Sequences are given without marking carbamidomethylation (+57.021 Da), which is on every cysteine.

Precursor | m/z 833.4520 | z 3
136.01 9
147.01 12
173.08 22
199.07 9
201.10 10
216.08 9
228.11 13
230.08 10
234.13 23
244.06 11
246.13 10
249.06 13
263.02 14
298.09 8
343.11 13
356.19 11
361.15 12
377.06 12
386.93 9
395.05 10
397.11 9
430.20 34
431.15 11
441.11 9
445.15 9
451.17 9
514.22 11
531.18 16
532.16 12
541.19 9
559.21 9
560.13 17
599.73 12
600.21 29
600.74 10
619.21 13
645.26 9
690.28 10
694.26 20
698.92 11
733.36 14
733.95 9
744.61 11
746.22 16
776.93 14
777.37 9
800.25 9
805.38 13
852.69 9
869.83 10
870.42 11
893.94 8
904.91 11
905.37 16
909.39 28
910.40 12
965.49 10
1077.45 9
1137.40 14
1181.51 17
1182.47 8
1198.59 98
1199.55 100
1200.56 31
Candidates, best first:
  SLFN[+0.9840]NLAAGGSGPIPTGFRPIPVSK (20%)
  SLFNN[+0.9840]LAAGGSGPIPTGFRPIPVSK (20%)
Marked peaks (best match):
ion	m/z
y11	1198.59
y4	430.20
y2	234.13
a2	173.08
b5-NH3	560.13
y19++	905.37
y15++	776.93
y14++ or a7	733.36
y16++	805.38
y1	147.01
y4 isotope	431.15
b2	201.10
b6	690.28
y18++	869.83
b5-H2O	559.21
b4-H2O or b9++	445.15
y2-H2O or y4++	216.08

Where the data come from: The sample under study is from Trichodesmium erythraeum IMS101. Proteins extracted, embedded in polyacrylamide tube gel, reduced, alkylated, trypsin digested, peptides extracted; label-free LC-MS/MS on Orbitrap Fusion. Experimental condition: strain: IMS101. Protease for the digest: trypsin. Data were collected on Orbitrap Fusion. Low-resolution MS/MS; allow 0.5 m/z on fragment masses.